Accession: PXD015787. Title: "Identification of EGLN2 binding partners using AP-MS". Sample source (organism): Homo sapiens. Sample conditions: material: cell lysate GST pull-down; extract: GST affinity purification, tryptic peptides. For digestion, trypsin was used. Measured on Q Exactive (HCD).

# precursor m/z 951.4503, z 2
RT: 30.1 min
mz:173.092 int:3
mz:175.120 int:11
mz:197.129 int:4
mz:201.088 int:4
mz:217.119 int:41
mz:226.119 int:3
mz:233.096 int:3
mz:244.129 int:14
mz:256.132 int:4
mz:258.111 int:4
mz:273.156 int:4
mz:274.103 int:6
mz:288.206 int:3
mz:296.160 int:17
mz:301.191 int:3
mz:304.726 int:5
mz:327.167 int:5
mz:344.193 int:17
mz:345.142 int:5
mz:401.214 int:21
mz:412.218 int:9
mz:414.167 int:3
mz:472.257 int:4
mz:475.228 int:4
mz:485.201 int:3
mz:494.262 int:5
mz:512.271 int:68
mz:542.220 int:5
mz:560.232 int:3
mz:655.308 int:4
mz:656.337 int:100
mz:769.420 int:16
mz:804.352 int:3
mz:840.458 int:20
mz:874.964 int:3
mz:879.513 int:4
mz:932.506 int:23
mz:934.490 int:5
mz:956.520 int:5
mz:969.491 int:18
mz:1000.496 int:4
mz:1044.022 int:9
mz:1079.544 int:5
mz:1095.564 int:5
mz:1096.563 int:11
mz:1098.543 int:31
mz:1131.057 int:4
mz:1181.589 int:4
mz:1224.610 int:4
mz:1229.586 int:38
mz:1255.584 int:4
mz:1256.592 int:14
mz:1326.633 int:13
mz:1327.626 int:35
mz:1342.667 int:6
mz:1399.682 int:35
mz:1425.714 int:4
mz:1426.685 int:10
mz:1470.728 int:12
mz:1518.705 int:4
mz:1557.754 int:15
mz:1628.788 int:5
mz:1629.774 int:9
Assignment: SGEASAGLMEEALPSAPER
Match confidence: 0.99
Mods: none | Elemental formula: C78H128N22O31S | Taxon: Homo sapiens | Residues whose order the peaks leave open: S1-E3, P14-S15, P17-E18
Explained peaks: int(EA-CO) 173.09, y1 175.12, int(EA) 201.09, int(PSA) 256.13, int(GEA) 258.11, b3 274.10, b4 345.14, y3 401.21, b5-H2O 414.17, y4 472.26, b6-H2O 485.20, b7-H2O 542.22, b7 560.23, b8-H2O 655.31, y6 656.34, y7 769.42, b9 804.35, y8 840.46, y9 969.49, y10 1098.54, y11 1229.59, y12 1342.67, y13 1399.68, y14 1470.73, y15 1557.75, y16 1628.79